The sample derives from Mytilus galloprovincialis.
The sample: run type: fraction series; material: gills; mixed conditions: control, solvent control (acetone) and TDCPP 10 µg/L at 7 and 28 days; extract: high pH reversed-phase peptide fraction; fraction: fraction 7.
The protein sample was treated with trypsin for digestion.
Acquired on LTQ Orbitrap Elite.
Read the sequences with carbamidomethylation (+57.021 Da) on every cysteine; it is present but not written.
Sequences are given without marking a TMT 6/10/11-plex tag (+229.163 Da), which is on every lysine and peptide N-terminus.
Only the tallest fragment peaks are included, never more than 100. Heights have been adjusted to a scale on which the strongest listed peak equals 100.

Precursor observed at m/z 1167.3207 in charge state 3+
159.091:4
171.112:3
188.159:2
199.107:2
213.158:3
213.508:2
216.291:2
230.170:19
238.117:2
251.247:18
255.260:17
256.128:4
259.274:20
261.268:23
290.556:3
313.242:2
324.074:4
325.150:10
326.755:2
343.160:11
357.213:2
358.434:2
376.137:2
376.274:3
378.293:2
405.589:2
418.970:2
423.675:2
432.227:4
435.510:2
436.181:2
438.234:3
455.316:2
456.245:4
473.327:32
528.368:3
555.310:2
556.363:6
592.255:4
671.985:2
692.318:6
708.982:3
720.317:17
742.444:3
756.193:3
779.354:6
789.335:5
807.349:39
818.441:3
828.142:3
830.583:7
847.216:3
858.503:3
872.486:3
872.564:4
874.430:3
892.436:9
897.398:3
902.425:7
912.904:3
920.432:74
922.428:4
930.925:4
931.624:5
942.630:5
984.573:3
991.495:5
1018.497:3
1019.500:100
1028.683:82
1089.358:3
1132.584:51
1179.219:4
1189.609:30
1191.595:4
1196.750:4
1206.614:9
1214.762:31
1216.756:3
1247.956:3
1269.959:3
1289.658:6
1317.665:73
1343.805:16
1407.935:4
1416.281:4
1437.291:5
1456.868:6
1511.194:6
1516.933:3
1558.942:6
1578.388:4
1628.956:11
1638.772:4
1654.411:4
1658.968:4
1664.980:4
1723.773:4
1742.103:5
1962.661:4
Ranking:
* SDCQSIVIGQPTGSLVATLEWPTKPK [99%]
PTMs: only the fixed ones; Calculated monoisotopic mass: 3498.9365 Da; Error: +1.1 ppm; Intensity explained: 69%; Bonds covered: 16 of 25; Measured neutral mass: 3498.940 Da; Order taken from the database: S1-D2, P11-L19
Matched peaks: b(7) at 1019.500, y(5) at 1028.683, b(6) at 920.432, b(10) at 1317.665, b(8) at 1132.584, b(5) at 807.349, y(2) at 473.327, y(6) at 1214.762, b(9) at 1189.609, whole tag at 230.170, b(4) at 720.317, y(7) at 1343.805, int PTGS at 343.160, a(6) at 892.436, y(3) at 830.583, b(6)-H2O at 902.425, a(4) at 692.318, a(5) at 779.354, int PTK at 556.363, b(5)-H2O at 789.335, y(4) at 931.624, b(2) at 432.227, y(6)-H2O at 1196.750, int PTGSL at 456.245, b(3) at 592.255, int PTG at 256.128, imm(W) at 159.091, int WPTK at 742.444, int IV at 213.158, y(1) at 376.274, y(14)-NH3²⁺ at 984.573, int IG at 171.112, int PTGSLV at 555.310, y(2)-H2O at 455.316, int GSLV at 357.213, int PTG-H2O at 238.117, int PT at 199.107